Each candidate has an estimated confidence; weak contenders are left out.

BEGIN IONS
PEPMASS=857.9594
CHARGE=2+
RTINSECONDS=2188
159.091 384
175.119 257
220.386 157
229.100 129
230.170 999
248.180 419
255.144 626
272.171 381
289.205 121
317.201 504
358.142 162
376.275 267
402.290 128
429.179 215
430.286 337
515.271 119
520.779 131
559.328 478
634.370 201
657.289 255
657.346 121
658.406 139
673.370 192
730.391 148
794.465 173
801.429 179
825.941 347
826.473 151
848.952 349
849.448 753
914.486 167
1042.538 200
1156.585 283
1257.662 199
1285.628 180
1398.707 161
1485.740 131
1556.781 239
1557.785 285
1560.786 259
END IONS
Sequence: (tmt)-SLENGAGSIAAGWPR (prob. 0.99)
Molecular formula: C72[13C]4H120N21[15N]O23; Calculated monoisotopic mass: 1713.9001 Da; Precursor mass error: +2.4 ppm; Matched intensity: 67%; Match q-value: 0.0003; Precursor neutral mass: 1713.904 Da
Matched peaks: {"175.119": "y1", "272.171": "y2", "515.271": "y4", "657.346": "y6", "914.486": "y9", "1042.538": "y11", "1156.585": "y12", "1285.628": "y13", "1398.707": "y14", "317.201": "b1", "430.286": "b2", "559.328": "b3", "673.370": "b4", "730.391": "b5", "801.429": "b6", "1257.662": "b12", "255.144": "y2-17", "289.205": "a1", "402.290": "a2", "848.952": "parent-18^2+", "849.448": "parent-17^2+", "159.091": "imm W", "230.170": "intact tag"}

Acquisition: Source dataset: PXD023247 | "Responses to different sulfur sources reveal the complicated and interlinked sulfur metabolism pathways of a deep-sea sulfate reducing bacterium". Sample species: Oceanidesulfovibrio marinus. Sample details: run type: fraction series; strain: CS1; material: cells. Cleavage enzyme: trypsin. Peptides were fragmented with HCD and the spectra were recorded on Q Exactive Plus.